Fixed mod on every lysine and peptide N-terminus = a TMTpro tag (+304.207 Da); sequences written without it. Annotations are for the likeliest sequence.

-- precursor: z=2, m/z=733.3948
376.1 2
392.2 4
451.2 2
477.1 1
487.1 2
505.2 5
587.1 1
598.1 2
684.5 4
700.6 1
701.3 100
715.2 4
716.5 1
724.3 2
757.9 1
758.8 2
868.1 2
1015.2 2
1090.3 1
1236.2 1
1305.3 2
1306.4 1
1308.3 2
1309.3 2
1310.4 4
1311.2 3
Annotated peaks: [(451.2, "y1 +K"), (505.2, "b2 +AE"), (487.1, "b2-18"), (724.3, "parent-18(2+)")]
Top candidate: AEM(ox)SEFK
Estimated confidence: good
PTMs: oxidation on M3
Chemical formula: C52[13C]14H106N10[15N]4O20S
Calculated monoisotopic mass: 1464.7780 Da
Precursor error: -2.0 ppm
Intensity explained: 8%
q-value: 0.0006
Precursor neutral mass: 1464.775 Da
Stretches of unproven order: A1-E2, M3-F6

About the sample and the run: The sample originates from Bacillus phage SPO1. The sample: material: phage-infected cell lysate; extract: soluble protein after heat treatment (PISA); multiplexed conditions: buffer control, 3′3′-cGAMP 200 µM, 3′3′-cGG 200 µM; heat gradient 48–58 °C. enzyme=trypsin. Run on Orbitrap Eclipse, fragmented with CID. Fragments were measured at unit resolution, so match them within 0.5 m/z.